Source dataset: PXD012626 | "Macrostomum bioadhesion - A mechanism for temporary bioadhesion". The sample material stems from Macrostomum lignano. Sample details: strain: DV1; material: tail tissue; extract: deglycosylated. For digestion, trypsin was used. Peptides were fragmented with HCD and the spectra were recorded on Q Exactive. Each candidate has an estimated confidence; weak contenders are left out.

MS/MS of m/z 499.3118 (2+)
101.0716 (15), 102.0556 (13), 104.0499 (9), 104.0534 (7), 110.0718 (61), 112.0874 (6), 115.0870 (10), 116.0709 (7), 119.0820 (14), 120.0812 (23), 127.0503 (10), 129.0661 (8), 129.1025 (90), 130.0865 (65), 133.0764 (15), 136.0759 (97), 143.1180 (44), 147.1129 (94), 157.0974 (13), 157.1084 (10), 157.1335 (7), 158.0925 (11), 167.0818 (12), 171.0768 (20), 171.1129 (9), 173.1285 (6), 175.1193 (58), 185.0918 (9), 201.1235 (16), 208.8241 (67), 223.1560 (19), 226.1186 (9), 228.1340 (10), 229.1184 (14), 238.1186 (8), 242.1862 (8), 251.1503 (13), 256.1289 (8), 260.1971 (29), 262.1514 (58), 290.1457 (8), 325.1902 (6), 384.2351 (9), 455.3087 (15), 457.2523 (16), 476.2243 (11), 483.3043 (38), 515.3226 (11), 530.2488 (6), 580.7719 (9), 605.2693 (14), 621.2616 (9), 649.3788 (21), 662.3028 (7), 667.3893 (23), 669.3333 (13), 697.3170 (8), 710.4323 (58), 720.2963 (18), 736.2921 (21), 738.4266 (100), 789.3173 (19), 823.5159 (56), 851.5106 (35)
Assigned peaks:
mz,ion
147.1129,y1
260.1971,y2
515.3226,y5
384.2351,b3
483.3043,b4
667.3893,b6
738.4266,b7
851.5106,b8
129.1025,y1-H2O
130.0865,y1-NH3
242.1862,y2-H2O
201.1235,y4-NH3 2+
649.3788,b6-H2O
325.1902,b6-H2O 2+
455.3087,a4
710.4323,a7
823.5159,a8
238.1186,int PSA-H2O
256.1289,int PSA
101.0716,imm Q
112.0874,imm R-NH3
Candidate sequences:
1. RQVVPSALK	secure, 99%
PTMs: none
Formula: C44H80N14O12
Calculated monoisotopic mass: 996.6080 Da
Precursor mass error: +1.0 ppm
Backbone bonds with an ion: 5 of 8
Order not shown by the fragments: R1-V3, P5-S6